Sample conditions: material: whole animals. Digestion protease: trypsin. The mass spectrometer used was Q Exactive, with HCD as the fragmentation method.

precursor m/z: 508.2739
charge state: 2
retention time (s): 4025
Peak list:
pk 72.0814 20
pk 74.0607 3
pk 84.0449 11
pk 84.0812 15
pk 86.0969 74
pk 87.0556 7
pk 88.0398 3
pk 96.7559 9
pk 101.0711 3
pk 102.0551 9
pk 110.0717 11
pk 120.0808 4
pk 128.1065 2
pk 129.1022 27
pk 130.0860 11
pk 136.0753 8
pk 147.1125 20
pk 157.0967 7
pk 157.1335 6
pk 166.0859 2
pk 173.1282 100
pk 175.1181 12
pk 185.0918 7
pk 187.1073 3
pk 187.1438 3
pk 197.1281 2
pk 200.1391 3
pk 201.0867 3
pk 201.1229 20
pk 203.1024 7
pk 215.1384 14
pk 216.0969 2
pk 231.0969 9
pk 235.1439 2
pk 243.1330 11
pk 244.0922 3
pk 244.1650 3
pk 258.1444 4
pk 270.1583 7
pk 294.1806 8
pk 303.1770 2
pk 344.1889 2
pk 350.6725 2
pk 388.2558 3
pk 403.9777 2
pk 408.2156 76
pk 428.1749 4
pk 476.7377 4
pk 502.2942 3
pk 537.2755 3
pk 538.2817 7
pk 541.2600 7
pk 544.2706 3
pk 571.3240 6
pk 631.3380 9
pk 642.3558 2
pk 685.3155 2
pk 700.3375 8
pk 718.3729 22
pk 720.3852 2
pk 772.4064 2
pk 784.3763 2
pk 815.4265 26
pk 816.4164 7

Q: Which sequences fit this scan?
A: SIPSENLQK
Probability: 0.99
Other candidates: none

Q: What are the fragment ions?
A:
- 84.0449: imm E-H2O
- 84.0812: imm K-NH3
- 86.0969: imm L/I
- 87.0556: imm N
- 101.0711: imm Q
- 102.0551: imm E
- 129.1022: y1-H2O
- 130.0860: y1-NH3
- 147.1125: y1
- 157.0967: internal PS-CO
- 173.1282: a2
- 185.0918: internal PS
- 201.1229: b2
- 216.0969: internal EN-CO
- 244.0922: internal EN
- 258.1444: y2-NH3
- 388.2558: y3
- 408.2156: y7^2
- 428.1749: internal PSEN
- 502.2942: y4
- 541.2600: internal PSENL
- 631.3380: y5
- 718.3729: y6
- 815.4265: y7

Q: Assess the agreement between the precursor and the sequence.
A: The error is -1.3 ppm relative to the theoretical m/z of 508.2746.